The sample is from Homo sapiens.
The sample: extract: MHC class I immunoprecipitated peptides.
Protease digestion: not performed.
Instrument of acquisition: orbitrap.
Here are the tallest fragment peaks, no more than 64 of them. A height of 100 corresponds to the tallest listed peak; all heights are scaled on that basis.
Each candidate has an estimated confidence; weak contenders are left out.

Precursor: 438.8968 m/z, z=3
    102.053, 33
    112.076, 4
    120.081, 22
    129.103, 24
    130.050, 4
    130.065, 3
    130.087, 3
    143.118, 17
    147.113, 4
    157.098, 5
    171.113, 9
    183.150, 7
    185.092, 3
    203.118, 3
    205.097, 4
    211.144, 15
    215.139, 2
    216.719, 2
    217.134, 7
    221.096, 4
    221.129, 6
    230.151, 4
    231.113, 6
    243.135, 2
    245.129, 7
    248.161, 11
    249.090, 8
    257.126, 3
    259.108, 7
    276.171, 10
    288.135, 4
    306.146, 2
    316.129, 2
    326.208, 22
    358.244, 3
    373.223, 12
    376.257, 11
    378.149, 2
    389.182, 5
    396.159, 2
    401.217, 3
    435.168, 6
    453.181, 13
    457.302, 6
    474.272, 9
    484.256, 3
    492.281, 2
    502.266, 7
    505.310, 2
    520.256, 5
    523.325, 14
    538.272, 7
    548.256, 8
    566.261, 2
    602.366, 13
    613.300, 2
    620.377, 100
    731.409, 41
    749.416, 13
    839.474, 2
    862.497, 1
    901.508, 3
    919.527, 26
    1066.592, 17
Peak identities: {"147.113": "y1", "248.161": "y2", "376.257": "y3", "523.325": "y4", "620.377": "y5", "749.416": "y6", "862.497": "y7", "919.527": "y8", "1066.592": "y9", "249.090": "b2", "396.159": "b3", "453.181": "b4", "566.261": "b5", "129.103": "y1-H2O", "130.087": "y1-NH3", "230.151": "y2-H2O", "358.244": "y3-H2O", "505.310": "y4-H2O", "602.366": "y5-H2O", "731.409": "y6-H2O", "901.508": "y8-H2O", "185.092": "b2-CH4SO", "378.149": "b3-H2O", "389.182": "b4-CH4SO", "435.168": "b4-H2O", "502.266": "b5-CH4SO", "548.256": "b5-H2O", "221.096": "a2", "538.272": "a5", "143.118": "GI-CO internal", "171.113": "GI internal", "205.097": "FG internal", "215.139": "IE-CO internal", "217.134": "PF-CO internal", "243.135": "IE internal", "245.129": "PF internal", "276.171": "FK internal", "288.135": "TFG-H2O internal", "306.146": "TFG internal", "373.223": "PFK internal", "474.272": "PFKT internal", "120.081": "immonium F"}
Peptide: M(ox)TFGIEPFKTK (99%)
Modifications: oxidation on M1; Molecular formula: C61H95N13O17S; Calculated mass: 1313.6690 Da; Bonds covered: 9 of 10; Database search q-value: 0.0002; From protein: Condensin complex subunit 3 (NCAPG, Q9BPX3); Residues: 650-660; Stretches of unproven order: M1-T2